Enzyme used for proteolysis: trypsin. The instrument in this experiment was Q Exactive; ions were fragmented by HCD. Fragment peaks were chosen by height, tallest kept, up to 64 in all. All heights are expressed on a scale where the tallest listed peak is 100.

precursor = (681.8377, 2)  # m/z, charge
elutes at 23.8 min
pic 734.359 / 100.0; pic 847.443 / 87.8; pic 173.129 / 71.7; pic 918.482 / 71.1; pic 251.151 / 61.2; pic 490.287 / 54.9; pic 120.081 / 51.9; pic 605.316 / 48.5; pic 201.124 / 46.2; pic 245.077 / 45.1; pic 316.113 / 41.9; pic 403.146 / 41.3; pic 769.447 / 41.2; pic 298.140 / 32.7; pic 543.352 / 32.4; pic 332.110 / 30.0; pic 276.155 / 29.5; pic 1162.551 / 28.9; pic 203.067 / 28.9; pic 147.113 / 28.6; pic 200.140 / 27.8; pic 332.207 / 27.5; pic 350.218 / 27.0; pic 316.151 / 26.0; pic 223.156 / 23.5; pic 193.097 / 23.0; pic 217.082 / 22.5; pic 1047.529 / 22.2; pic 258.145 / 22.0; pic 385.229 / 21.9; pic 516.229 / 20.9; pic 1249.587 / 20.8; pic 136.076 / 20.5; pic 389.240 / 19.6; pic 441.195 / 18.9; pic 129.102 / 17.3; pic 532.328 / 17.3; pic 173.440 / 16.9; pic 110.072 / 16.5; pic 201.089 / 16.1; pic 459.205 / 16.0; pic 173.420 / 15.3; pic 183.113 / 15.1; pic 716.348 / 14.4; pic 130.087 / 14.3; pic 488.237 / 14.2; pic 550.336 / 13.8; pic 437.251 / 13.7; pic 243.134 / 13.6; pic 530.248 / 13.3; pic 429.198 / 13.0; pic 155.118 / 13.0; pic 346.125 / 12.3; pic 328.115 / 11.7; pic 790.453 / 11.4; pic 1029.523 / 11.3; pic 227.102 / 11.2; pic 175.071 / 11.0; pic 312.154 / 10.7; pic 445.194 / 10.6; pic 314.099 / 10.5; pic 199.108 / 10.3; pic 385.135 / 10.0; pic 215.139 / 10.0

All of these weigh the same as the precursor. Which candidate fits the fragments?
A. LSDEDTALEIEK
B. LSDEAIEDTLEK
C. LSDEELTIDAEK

The peptide is LSDEAIEDTLEK (B). Per candidate, the matched b and y ions number 10 for A, 15 for B and 9 for C.

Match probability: 99%
Peak labels: 147.11 y1; 276.16 y2; 389.24 y3; 490.29 y4; 605.32 y5; 734.36 y6; 847.44 y7; 918.48 y8; 1047.53 y9; 1162.55 y10; 1249.59 y11; 201.12 b2; 316.15 b3; 445.19 b4; 516.23 b5; 129.10 y1-H2O; 130.09 y1-NH3; 258.15 y2-H2O; 716.35 y6-H2O; 183.11 b2-H2O; 298.14 b3-H2O; 173.13 a2; 488.24 a5; 175.07 int(SD-CO); 201.09 int(EA); 203.07 int(SD); 215.14 int(TL); 217.08 int(DT); 243.13 int(IE); 245.08 int(DE); 314.10 int(SDE-H2O); 316.11 int(DEA); 328.12 int(EDT-H2O); 332.11 int(SDE); 346.13 int(EDT); 403.15 int(SDEA); 429.20 int(DEAI)